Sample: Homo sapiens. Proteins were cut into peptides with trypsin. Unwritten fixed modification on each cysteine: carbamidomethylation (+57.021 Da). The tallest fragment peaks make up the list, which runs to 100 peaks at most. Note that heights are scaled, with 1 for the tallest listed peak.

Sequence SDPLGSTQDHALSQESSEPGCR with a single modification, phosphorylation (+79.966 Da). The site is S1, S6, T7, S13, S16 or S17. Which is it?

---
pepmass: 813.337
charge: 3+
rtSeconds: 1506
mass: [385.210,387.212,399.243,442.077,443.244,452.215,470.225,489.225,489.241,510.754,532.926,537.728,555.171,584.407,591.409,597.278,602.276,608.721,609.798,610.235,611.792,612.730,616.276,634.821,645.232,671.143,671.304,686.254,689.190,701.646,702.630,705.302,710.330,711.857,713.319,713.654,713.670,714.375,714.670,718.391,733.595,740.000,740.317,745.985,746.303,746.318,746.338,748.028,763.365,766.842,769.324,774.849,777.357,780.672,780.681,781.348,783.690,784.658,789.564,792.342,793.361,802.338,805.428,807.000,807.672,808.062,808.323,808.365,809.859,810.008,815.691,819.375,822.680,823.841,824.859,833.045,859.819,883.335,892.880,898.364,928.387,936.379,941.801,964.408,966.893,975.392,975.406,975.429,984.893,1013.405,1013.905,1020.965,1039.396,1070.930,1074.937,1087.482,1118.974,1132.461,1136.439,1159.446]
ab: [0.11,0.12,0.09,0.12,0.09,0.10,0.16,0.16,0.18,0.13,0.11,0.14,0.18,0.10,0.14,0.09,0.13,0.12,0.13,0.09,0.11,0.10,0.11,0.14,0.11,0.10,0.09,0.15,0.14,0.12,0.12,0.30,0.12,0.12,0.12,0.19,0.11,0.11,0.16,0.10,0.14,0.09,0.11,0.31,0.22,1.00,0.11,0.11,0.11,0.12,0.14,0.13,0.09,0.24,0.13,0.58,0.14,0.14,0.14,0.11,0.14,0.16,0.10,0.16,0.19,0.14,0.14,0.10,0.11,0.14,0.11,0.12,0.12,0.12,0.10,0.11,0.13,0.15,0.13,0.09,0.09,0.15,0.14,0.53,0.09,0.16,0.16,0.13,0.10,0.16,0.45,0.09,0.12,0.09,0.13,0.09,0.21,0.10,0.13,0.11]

Result: site S13, SDPLGSTQDHALS[+79.9663]QESSEPGCR. The ion evidence from y7 at 792.342 and b15 2+ at 823.841 matches a modified S13 and not a modification on S16. Ion(s) y6 at 705.302, y7 at 792.342 and b15 2+ at 823.841: match for S13, no match for S17. Ion evidence (y10 2+ at 608.721 and b12 2+ at 611.792) fits S13, not T7.

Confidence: 0.98
Fragment assignments: 489.225: y4 | 705.302: y6 | 792.342: y7 | 608.721: y10 2+ | 984.893: y17 2+ | 1013.405: y18 2+ | 745.985: y20 3+ | 470.225: b5 | 611.792: b12 2+ | 823.841: b15 2+ | 975.392: b18 2+ | 616.276: y11-H3PO4 2+ | 964.408: y18-H3PO4 2+ | 1020.965: y19-H3PO4 2+ | 452.215: b5-H2O | 710.330: b14-H3PO4 2+ | 774.849: b15-H3PO4 2+ | 780.681: precursor-H3PO4 3+ | 807.672: precursor-NH3 3+